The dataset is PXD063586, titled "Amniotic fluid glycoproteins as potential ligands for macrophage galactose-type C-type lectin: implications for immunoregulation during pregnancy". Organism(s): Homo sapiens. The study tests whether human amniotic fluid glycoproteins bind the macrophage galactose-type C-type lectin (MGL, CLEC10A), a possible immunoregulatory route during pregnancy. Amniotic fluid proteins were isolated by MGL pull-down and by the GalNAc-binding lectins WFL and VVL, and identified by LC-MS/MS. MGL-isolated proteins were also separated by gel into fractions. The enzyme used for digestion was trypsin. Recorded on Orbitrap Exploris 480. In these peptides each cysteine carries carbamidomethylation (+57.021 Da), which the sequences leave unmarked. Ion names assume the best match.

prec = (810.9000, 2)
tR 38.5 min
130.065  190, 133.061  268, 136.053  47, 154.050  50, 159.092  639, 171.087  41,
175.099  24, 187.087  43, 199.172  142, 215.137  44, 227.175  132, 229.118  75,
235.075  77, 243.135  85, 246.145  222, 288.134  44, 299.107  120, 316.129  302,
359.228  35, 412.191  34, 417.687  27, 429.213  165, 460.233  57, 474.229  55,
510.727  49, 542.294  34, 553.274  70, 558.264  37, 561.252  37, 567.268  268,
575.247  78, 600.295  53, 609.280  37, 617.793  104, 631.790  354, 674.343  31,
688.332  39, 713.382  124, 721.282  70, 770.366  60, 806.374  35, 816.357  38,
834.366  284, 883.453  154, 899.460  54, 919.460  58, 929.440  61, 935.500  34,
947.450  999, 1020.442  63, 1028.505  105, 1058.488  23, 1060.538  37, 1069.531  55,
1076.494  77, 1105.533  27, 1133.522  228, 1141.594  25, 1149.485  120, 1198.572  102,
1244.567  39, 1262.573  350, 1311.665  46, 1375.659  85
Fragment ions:
  133.061 y1
  246.145 y2
  359.228 y3
  235.075 b2
  721.282 b7
  834.366 b8
  417.687 b8^2
  947.450 b9
  474.229 b9^2
  1133.522 b10
  567.268 b10^2
  1262.573 b11
  631.790 b11^2
  1375.659 b12
  688.332 b12^2
  229.118 y2-17
  770.366 b8-64
  816.357 b8-18
  883.453 b9-64
  929.440 b9-18
  1069.531 b10-64
  558.264 b10-18^2
  1198.572 b11-64
  1244.567 b11-18
  1311.665 b12-64
  806.374 a8
  919.460 a9
  1105.533 a10
  215.137 internal EL-28
  227.175 internal LI
  243.135 internal EL
  288.134 internal WE-28
  316.129 internal WE
  429.213 internal IWE
  542.294 internal LIWE
  159.092 imm(W)
Best candidate: SM[Oxidation]GGKEDLIWELLN
ID confidence: 0.99
Runners-up: n/a
Theoretical neutral mass: 1619.7865 Da | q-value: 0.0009 | Residues the ladder does not order: S1-M2, G3-D7